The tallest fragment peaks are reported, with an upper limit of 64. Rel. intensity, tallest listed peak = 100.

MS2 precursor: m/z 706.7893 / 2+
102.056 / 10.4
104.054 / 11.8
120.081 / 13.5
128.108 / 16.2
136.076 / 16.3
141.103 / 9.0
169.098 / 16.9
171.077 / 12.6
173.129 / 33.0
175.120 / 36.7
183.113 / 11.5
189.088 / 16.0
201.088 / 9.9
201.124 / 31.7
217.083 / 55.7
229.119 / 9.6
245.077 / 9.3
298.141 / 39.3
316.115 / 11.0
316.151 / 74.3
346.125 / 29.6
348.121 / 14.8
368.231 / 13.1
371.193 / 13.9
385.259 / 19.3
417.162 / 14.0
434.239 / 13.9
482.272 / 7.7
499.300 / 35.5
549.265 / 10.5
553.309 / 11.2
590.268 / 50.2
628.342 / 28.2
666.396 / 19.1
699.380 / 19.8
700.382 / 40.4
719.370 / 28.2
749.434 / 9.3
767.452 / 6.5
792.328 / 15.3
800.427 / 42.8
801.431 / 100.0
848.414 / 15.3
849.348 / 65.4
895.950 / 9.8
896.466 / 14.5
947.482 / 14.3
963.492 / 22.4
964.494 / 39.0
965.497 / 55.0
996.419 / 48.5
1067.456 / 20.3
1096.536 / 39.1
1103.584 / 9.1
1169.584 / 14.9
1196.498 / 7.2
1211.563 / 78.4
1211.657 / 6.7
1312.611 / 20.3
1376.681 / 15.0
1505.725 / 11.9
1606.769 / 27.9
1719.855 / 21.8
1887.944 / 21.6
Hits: {"TDEAFGSN[Deamidated]GWGDR": "near certain"}
Explained intensity: 25% | Bonds covered: 7 of 12 | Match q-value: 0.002 | Protein: Aquaporin Z 2 (aqpZ2, A0ABY3Z9U5) | Location: 112-124 | Protein's organism: Streptomyces rimosus | Neutral mass: 1411.564 Da | Order not fixed by the main ion series: T1-D2, S7-N8, G9-D12
Annotation: y8 849.348, b2 217.083, y5 590.268, y9 996.419, y1 175.120, b3 346.125, y10 1067.456, a2 189.088, y7 792.328, b4 417.162, immonium F 120.081, int DEA 316.115, immonium E 102.056, y11 1196.498

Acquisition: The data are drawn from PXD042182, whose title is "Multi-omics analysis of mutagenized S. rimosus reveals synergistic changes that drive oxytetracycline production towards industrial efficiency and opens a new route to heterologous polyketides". The sample comes from Streptomyces rimosus subsp. rimosus. Digest: trypsin. Spectra from Q Exactive HF. The software merged each recognised isotope cluster into one peak at charge 1.